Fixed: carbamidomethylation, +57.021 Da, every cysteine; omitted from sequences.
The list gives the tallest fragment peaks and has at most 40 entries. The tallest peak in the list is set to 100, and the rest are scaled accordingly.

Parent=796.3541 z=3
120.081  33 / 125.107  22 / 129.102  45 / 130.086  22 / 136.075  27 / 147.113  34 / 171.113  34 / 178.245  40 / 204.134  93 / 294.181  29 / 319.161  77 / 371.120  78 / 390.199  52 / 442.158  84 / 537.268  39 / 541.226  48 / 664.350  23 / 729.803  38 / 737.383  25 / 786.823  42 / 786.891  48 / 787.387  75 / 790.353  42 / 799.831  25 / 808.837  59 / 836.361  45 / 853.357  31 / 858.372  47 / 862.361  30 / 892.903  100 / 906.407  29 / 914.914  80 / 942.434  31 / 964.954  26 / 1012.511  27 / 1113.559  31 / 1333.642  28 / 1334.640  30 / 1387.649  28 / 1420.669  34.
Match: ESGDAVLVGTPSAGDTGGNPCLFK and a calcium ion in place of two protons (+37.947 Da), position not fixed by the fragments (40%)
Measured neutral mass: 2386.040 Da
Peak assignments: y3++ at 204.134, b5-H2O at 442.158, y18++ at 914.914, b4-H2O at 371.120, y16++ at 808.837, b6-H2O at 541.226, y17++ at 858.372, y1-H2O at 129.102, prec-H2O+++ at 790.353, y14++ at 729.803, internal-AV at 171.113, y1 at 147.113, immonium F at 120.081, y2 at 294.181, y18-NH3++ at 906.407, y16-H2O++ at 799.831, y5 at 664.350, y1-NH3 at 130.086

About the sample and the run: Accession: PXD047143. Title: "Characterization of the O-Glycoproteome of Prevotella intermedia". Material from Prevotella intermedia ATCC 25611 = DSM 20706 was analysed. Experimental condition: strain: ATCC 25611. Digestion enzyme: trypsin. The spectra were recorded on Orbitrap Fusion Lumos.